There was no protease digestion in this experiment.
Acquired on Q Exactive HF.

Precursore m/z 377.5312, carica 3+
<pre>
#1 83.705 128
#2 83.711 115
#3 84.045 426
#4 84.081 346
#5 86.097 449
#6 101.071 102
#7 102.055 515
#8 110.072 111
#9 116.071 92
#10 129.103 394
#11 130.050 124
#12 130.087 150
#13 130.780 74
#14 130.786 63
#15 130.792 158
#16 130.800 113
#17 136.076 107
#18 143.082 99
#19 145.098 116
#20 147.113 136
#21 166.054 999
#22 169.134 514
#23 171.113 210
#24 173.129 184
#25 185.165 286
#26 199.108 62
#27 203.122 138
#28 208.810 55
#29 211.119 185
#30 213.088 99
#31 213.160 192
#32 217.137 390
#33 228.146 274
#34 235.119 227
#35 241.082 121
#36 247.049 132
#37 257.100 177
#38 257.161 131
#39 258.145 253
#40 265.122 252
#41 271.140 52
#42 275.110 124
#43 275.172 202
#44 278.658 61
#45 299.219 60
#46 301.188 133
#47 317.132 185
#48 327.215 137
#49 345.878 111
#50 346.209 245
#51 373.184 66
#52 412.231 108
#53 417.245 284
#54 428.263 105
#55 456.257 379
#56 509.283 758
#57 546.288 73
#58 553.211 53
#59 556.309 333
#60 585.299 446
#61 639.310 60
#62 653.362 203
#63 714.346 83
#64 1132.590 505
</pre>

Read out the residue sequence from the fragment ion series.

The neutral mass is 1129.572 Da for the 3+ precursor at m/z 377.5312.

Here is the y series, read from the C-terminus and starting from water plus a proton (19.018):
y1 147.113: +128.095 = K
y2 275.172: +128.059 = Q
y3 346.209: +71.037 = A
y4 417.245: +71.036 = A
y5 546.288: +129.043 = E
Subtracting the last y ion from MH+: 584.29 = a gap (residues unknown)

Starting from a proton (1.007), the b series reads from the N-terminus:
b2 228.146: +227.139 = maybe A + R, or L/I + N, or Q + V; order not shown
b3 327.215: +99.069 = V
b4 456.257: +129.042 = E
b5 585.299: +129.042 = E
b6 714.346: +129.047 = E

What the steps support is {227.139}VEEEAAQK; they leave the rest open.

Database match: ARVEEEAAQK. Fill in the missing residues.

227.139: AR, 227.138 by calculation
The peptide's calculated mass is 1129.573 Da.

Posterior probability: 0.99
Identified fragments: 147.113 is y1, 275.172 is y2, 346.209 is y3, 417.245 is y4, 546.288 is y5, 228.146 is b2, 327.215 is b3, 456.257 is b4, 585.299 is b5, 714.346 is b6, 129.103 is y1-H2O, 130.087 is y1-NH3, 257.161 is y2-H2O, 258.145 is y2-NH3, 211.119 is b2-NH3, 299.219 is a3, 428.263 is a4, 271.140 is AAQ internal, 84.045 is imm E-H2O, 84.081 is imm K-NH3, 101.071 is imm Q, 102.055 is imm E